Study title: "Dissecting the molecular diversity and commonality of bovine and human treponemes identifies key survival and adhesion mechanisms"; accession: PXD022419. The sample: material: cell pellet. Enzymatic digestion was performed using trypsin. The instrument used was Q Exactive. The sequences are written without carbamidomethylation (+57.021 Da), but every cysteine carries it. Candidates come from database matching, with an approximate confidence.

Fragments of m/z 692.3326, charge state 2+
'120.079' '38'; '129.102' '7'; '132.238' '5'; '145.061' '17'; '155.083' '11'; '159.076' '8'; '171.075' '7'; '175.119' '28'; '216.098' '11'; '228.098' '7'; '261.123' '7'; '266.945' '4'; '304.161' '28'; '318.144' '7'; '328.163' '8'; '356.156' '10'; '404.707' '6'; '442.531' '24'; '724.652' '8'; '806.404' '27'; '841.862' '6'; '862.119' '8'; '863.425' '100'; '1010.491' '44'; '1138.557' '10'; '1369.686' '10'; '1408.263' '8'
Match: GTSGAFGPYLEER (confident)
Formula: C61H90N16O21
Intensity explained: 78%
Cleavages seen: 7 of 12
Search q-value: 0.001
Cleavage: one end was not made by the enzyme
Residues the ladder does not order: G1-T2, G4-A5, P8-E11
Marked peaks:
ion	m/z
Imm-F	120.079
int SG	145.061
int GP	155.083
b2	159.076
y1	175.119
int SGA	216.098
b3-H2O	228.098
int PY	261.123
y2	304.161
int GPY	318.144
b5-H2O	356.156
y6	806.404
y7	863.425
y8	1010.491
y10	1138.557